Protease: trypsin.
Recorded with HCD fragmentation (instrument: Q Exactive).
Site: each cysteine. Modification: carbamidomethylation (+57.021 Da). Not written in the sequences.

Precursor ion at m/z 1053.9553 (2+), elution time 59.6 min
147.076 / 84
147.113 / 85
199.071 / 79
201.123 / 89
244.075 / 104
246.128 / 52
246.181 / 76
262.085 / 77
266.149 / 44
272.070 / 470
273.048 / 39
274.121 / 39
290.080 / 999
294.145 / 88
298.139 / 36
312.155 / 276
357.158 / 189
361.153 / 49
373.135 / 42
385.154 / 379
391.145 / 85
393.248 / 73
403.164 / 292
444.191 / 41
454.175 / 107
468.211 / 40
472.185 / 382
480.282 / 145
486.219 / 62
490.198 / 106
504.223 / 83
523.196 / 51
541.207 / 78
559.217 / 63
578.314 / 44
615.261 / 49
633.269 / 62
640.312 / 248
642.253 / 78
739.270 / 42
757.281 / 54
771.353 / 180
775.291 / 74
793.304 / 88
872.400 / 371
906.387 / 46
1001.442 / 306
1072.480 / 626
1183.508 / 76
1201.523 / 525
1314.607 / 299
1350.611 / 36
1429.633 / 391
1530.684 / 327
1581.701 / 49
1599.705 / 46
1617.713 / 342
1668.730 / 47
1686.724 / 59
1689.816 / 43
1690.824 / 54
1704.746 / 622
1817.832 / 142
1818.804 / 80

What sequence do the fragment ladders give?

Taking the precursor at m/z 1053.9553 with its charge of 2+, we get a neutral mass of 2105.896 Da.

y ladder (C-terminus first), start = water + proton (19.018):
y1 147.113: +128.095 = K
y2 246.181: +99.068 = V
y3 393.248: +147.067 = F
y4 480.282: +87.034 = S
y5 640.312: +160.030 = C(+57.02)
y6 771.353: +131.041 = M
y7 872.400: +101.047 = T
y8 1001.442: +129.042 = E
y9 1072.480: +71.038 = A
y10 1201.523: +129.043 = E
y11 1314.607: +113.084 = L/I
y12 1429.633: +115.026 = D
y13 1530.684: +101.051 = T
y14 1617.713: +87.029 = S
y15 1704.746: +87.033 = S
y16 1817.832: +113.086 = L/I
From the last y ion up to MH+: 289.07 = a mass that would fit C(+57.02) + E

b series (read from the N-terminus; start 1.007, a proton):
b2 290.080: +289.073 = a mass that would fit C(+57.02) + E
b3 403.164: +113.084 = L/I
b4 490.198: +87.034 = S
b? 793.304: +303.106 = residues left unassigned
b? 906.387: +113.083 = L/I

What the steps support is [gap 289.073]LSSTDLEAETMCSFVK; they leave the rest open. L = Leu or Ile.

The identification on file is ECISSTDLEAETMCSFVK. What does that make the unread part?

The gap of 289.073 is EC(cam), calculated 289.073.
Total: 2105.896 Da calculated, 2105.896 Da from the precursor.

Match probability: 0.99
Annotation:
147.113  y1
201.123  internal IS
246.128  internal CI-CO
246.181  y2
262.085  a2
272.070  b2-H2O
274.121  internal CI
290.080  b2
361.153  internal CIS
385.154  b3-H2O
391.145  internal SSTD
393.248  y3
403.164  b3
472.185  b4-H2O
480.282  y4
490.198  b4
559.217  b5-H2O
640.312  y5
771.353  y6
775.291  b7-H2O
793.304  b7
872.400  y7
906.387  b8
1001.442  y8
1072.480  y9
1183.508  y10-H2O
1201.523  y10
1314.607  y11
1429.633  y12
1530.684  y13
1599.705  y14-H2O
1617.713  y14
1686.724  y15-H2O
1704.746  y15
1817.832  y16